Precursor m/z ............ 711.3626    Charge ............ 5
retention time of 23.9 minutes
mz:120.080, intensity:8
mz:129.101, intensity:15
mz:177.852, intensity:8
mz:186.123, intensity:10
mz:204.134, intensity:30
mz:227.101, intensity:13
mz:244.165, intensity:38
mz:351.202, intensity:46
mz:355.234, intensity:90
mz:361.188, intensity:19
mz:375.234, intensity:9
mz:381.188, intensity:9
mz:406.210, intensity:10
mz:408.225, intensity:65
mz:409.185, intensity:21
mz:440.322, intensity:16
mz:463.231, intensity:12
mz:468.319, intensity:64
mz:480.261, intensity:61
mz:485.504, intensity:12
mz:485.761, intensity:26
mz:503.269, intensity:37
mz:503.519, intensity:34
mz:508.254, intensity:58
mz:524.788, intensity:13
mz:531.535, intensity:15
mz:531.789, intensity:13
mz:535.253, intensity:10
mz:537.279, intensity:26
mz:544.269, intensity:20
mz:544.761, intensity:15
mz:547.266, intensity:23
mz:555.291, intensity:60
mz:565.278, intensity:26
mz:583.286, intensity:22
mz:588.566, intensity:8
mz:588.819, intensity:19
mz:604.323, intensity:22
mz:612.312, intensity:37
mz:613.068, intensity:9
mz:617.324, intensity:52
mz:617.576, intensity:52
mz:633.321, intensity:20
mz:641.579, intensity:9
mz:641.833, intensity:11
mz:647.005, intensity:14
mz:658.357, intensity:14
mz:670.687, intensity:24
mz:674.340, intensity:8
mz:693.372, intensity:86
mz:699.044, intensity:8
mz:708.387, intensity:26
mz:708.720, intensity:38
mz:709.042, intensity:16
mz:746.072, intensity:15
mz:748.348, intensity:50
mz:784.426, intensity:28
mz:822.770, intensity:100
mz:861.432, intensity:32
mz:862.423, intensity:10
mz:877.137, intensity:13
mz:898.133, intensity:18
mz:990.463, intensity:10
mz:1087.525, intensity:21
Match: LRERVPSGMHARPSVHQALLDDPELDEEISR [90%]
Modified residues: none; Formula: C150H246N48O50S; Calculated monoisotopic mass: 3551.7903 Da; Mass error: -3.9 ppm; Matched intensity: 27%; Backbone bonds with an ion: 12 of 30; From protein: 3'-phosphate/5'-hydroxy nucleic acid ligase (Amuc_0909, B2UQK6); Location: 96-126; Residues the ladder does not order: L1-H16, I29-R31
Fragment ions: y3 375.234, y5 633.321, y6 748.348, y7 861.432, y8 990.463, y9 1087.525, y9(2+) 544.269, b16(3+) 604.323, b17(3+) 647.005, b18(3+) 670.687, b19(3+) 708.387, b20(3+) 746.072, b21(3+) 784.426, b22(3+) 822.770, b24(3+) 898.133, y9-H2O(2+) 535.253, b19(3+) iso1 708.720

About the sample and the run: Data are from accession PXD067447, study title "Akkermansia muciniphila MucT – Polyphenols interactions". The sample material stems from Akkermansia muciniphila ATCC BAA-835. The sample: strain: MucT (ATCC BAA-835); material: cells; medium: basal medium; treatment: vehicle control; time: 21 h. Proteins were cut into peptides with trypsin. Spectra were recorded on Orbitrap Exploris 480 using HCD fragmentation.